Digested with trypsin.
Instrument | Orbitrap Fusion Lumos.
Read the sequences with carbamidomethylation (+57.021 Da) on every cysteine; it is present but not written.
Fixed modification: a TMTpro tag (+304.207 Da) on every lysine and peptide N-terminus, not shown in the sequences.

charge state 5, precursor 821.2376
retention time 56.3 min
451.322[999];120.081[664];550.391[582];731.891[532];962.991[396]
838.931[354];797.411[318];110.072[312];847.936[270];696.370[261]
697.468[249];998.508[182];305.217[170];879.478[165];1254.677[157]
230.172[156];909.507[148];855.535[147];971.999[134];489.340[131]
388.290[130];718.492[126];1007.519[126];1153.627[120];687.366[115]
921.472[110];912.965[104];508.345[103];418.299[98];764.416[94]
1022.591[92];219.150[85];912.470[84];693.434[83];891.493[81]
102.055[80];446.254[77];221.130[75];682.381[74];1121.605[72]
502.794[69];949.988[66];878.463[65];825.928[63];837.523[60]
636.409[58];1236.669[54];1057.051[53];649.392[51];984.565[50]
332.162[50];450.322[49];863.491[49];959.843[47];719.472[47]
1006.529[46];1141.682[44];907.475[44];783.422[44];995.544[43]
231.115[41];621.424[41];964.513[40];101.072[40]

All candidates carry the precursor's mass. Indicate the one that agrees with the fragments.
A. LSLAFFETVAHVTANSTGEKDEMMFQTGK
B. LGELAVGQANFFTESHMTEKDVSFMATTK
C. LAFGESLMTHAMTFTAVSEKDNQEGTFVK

Candidate C.

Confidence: almost certain, 99%
Fragment annotation: Imm-Q at 101.072; Imm-E at 102.055; Imm-H at 110.072; Imm-F at 120.081; cleaved tag at 305.217; b1 at 418.299; y1 at 451.322; b2 at 489.340; y2 at 550.391; b3 at 636.409; int(SEK) at 649.392; b10-H2O^2 at 687.366; b4 at 693.434; b10^2 at 696.370; y3 at 697.468; b11^2 at 731.891; int(SEKD) at 764.416; b12^2 at 797.411; y5-H2O at 837.523; b13-H2O^2 at 838.931; b13^2 at 847.936; y5 at 855.535; b6-H2O at 891.493; b6 at 909.507; b14-H2O^2 at 912.470; b14-H2O^2 isotope at 912.965; b14^2 at 921.472; b15-H2O^2 at 962.991; b15^2 at 971.999; y6 at 984.565; y12^2 at 995.544; b16-H2O^2 at 998.508; b16^2 at 1007.519; b7 at 1022.591; b17^2 at 1057.051; b8 at 1153.627; b9-H2O at 1236.669; b9 at 1254.677